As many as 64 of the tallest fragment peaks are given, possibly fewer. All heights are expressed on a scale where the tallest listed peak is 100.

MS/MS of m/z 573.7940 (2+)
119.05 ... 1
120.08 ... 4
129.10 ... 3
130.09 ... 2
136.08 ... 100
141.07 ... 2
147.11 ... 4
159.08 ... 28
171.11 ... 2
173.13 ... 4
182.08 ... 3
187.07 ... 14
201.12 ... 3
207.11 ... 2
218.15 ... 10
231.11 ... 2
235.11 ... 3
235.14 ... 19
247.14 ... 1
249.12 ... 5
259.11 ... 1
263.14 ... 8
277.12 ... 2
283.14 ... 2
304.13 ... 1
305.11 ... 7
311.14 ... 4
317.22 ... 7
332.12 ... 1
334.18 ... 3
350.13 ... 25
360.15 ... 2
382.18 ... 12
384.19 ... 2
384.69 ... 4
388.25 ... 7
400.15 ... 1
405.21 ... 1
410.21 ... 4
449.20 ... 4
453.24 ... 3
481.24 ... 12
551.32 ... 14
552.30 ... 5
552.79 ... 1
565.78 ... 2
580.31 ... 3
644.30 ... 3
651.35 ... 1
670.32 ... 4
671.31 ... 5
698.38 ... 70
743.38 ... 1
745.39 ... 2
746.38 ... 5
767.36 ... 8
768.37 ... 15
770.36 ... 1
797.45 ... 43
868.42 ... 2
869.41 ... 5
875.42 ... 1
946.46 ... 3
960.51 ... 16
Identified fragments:
- 147.11: y1
- 218.15: y2
- 317.22: y3
- 388.25: y4
- 551.32: y5
- 698.38: y6
- 797.45: y7
- 960.51: y8
- 187.07: b2
- 350.13: b3
- 449.20: b4
- 129.10: y1-H2O
- 130.09: y1-NH3
- 201.12: y2-NH3
- 332.12: b3-H2O
- 159.08: a2
- 171.11: int AV
- 207.11: int AY-CO
- 235.11: int AY
- 235.14: int YV-CO
- 247.14: int VF
- 263.14: int YV
- 283.14: int FY-CO
- 311.14: int FY
- 334.18: int AYV
- 382.18: int FYA
- 405.21: int YAVA
- 410.21: int YVF
- 481.24: int AYVF
- 120.08: imm. F
- 136.08: imm. Y
Interpretation: DAYVFYAVAK, 0.99
Mods: none | Elemental formula: C56H79N11O15 | Mass error: -2.0 ppm | Bonds covered: 8 of 9 | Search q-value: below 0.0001 | Protein's organism: Homo sapiens | Measured neutral mass: 1145.573 Da | Stretches of unproven order: D1-A2

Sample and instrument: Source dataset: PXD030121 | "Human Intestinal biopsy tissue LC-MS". Sample: Homo sapiens. Sample details: material: colon biopsy tissue; clinical group: severe ulcerative colitis; treatment: none (no infliximab history). Protein cleavage by trypsin. Instrument used: Orbitrap Exploris 480. Fragmentation used: HCD.